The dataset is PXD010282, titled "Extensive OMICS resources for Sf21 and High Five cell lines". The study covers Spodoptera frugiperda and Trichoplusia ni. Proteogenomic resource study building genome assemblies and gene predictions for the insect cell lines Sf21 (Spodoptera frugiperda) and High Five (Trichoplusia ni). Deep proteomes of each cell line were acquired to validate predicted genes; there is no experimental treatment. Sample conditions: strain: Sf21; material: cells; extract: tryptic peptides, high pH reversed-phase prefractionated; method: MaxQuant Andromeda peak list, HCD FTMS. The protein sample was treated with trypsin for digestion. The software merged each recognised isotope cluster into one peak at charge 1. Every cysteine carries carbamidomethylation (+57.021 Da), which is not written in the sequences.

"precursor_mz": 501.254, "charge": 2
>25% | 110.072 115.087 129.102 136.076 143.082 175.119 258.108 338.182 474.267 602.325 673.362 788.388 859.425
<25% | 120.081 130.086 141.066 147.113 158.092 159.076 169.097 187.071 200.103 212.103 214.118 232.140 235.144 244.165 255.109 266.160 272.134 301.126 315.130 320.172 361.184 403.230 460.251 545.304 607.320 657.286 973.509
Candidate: AAADAGAALDR (0.99)
Molecular formula: C40H68N14O16
Bonds covered: 8 of 10
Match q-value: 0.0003
Assigned peaks:
b2+: 143.082
a2+: 115.087
y6+: 602.325
y1+: 175.119
y7+: 673.362
y8+: 788.388
y9+: 859.425
internal AAD: 258.108
y4+: 474.267
internal AD: 187.071
y5+: 545.304
b3+: 214.118
internal AD-CO: 159.076
y1-NH3+: 158.092
y2-H2O+: 272.134
internal AGA: 200.103
y3+: 403.230
internal ADAG: 315.130